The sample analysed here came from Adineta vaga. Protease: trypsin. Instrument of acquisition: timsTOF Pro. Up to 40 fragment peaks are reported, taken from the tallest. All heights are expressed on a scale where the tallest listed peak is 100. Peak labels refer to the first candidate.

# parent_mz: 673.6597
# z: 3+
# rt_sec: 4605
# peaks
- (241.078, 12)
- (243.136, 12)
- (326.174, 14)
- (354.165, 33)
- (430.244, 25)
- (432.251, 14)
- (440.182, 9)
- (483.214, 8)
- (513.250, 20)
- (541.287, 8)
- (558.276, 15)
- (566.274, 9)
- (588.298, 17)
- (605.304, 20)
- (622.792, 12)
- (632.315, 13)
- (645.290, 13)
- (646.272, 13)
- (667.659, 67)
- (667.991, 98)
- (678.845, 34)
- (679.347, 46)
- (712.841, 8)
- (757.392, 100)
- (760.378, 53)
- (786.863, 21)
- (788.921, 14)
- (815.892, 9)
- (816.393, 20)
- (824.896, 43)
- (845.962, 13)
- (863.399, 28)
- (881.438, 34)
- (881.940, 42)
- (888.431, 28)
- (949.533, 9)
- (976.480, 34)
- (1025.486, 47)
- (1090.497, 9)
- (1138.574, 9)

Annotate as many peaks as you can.
430.244	y(3)
757.392	y(6)
888.431	y(7)
1025.486	y(8)
513.250	y(8) 2+
1138.574	y(9)
605.304	y(10) 2+
678.845	y(11) 2+
760.378	y(12) 2+
824.896	y(13) 2+
881.438	y(14) 2+
566.274	b(9) 2+
541.287	y(4)-H2O
815.892	y(13)-H2O 2+
816.393	y(13)-NH3 2+
241.078	b(2)-NH3
354.165	b(3)-NH3
483.214	b(4)-NH3
645.290	b(5)-H2O
646.272	b(5)-NH3
863.399	b(7)-H2O
976.480	b(8)-H2O
622.792	b(10)-H2O 2+
786.863	b(13)-NH3 2+
667.659	precursor-H2O 3+
667.991	precursor-NH3 3+
243.136	internal EL
440.182	internal EYF
679.347	y(11) 2+ 13C
881.940	y(14) 2+ 13C

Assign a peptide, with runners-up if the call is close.
#1 QELEYFALHMPTEPWK, 0.99